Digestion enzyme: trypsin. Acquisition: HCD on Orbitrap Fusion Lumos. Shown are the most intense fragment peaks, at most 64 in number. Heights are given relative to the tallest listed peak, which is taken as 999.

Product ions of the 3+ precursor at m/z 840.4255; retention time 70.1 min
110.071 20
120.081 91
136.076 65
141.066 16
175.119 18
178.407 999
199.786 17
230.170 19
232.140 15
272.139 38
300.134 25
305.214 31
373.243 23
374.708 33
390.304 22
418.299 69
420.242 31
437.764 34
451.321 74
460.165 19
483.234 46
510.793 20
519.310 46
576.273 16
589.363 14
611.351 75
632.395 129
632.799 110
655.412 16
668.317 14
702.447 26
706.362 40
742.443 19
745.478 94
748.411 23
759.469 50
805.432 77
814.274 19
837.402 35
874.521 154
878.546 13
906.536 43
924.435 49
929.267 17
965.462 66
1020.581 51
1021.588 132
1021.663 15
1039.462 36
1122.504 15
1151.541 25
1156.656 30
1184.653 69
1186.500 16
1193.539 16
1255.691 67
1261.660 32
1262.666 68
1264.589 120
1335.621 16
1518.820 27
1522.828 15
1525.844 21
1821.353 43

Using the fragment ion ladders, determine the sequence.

Neutral precursor mass: 2518.255 Da, from m/z 840.4255 at charge 3+.

y ladder from the C-terminus, baseline water + proton = 19.018:
y1 451.321: +432.303 = K(+304.21)
y2 611.351: +160.030 = C(+57.02)
y3 748.411: +137.060 = H
y4 805.432: +57.021 = G
y5 965.462: +160.030 = C(+57.02)
y6 1151.541: +186.079 = W
y7 1264.589: +113.048 = P(+15.99)
y8 1335.621: +71.032 = A
How far from the last y ion to MH+? 1183.64 = a gap of unknown composition

b series, read from the N-terminus, starting from a proton (1.007):
b1 420.242: +419.235 = D with the terminal +304.21
b2 519.310: +99.068 = V
b3 632.395: +113.085 = L/I
b4 745.478: +113.083 = L/I
b5 874.521: +129.043 = E
b6 1021.588: +147.067 = F
b7 1184.653: +163.065 = Y
b8 1255.691: +71.038 = A

Match: [TMTpro]-DVLIEFYAP[Oxidation]WC[Carbamidomethyl]GHC[Carbamidomethyl]K[TMTpro], calculated mass 2518.263 Da. The masses do not tell L from I, so that choice is not read from the ladders.

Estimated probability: 85%
Peak identities: [(110.07, "immonium H"), (120.08, "immonium F"), (136.08, "immonium Y"), (272.14, "int P[Oxidation]W-CO"), (300.13, "int P[Oxidation]W"), (305.21, "cleaved tag"), (374.71, "y3^2"), (420.24, "b1"), (451.32, "y1"), (460.17, "int P[Oxidation]WC[Carbamidomethyl]"), (483.23, "y5^2"), (519.31, "b2"), (576.27, "y6^2"), (611.35, "y2"), (632.40, "b3"), (632.80, "y7^2"), (668.32, "y8^2"), (745.48, "b4"), (748.41, "y3"), (805.43, "y4"), (814.27, "int P[Oxidation]WC[Carbamidomethyl]GHC[Carbamidomethyl]"), (874.52, "b5"), (965.46, "y5"), (1021.59, "b6"), (1151.54, "y6"), (1156.66, "a7"), (1184.65, "b7"), (1255.69, "b8"), (1264.59, "y7"), (1335.62, "y8")]